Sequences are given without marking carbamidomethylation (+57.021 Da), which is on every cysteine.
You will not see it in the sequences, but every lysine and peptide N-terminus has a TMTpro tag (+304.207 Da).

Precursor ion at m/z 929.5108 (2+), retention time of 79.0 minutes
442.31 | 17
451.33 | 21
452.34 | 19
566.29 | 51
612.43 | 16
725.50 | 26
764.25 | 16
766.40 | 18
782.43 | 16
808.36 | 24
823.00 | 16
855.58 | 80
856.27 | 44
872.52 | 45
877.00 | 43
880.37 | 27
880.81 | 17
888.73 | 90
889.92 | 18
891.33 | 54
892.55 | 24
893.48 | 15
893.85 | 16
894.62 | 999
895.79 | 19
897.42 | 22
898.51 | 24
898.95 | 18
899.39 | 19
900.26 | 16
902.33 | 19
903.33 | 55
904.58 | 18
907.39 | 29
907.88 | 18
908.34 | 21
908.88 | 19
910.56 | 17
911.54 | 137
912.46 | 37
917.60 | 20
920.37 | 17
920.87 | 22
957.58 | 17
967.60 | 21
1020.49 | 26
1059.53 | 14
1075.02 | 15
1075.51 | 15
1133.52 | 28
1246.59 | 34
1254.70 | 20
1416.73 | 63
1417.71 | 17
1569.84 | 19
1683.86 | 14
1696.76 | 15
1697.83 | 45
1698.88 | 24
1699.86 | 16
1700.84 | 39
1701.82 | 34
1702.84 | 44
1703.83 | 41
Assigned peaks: 891.33 = y7, 1020.49 = y8, 1133.52 = y9, 1246.59 = y10, 1416.73 = y12, 725.50 = b4, 967.60 = b6, 1254.70 = b9, 1569.84 = b11, 1683.86 = b12, 1417.71 = y12 iso1
Peptide candidates:
1. HGLLLESSLWENR (0.90)
Mods: only the fixed ones | Formula: C77[13C]7H133N21[15N]2O24 | Precursor error: +0.1 ppm | Matched intensity: 11% | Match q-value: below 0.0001 | Measured neutral mass: 1857.007 Da | Stretches of unproven order: G2-L3, S7-L9, W10-E11

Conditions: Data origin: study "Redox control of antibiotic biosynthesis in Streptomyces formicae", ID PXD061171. Sample species: Streptomyces formicae. Conditions of this sample: material: whole-cell biomass; medium: SFM agar; time: 5 days growth. Proteins were cut into peptides with trypsin. These are CID spectra acquired on Orbitrap Eclipse. Expect fragment mass errors of up to 0.5 m/z.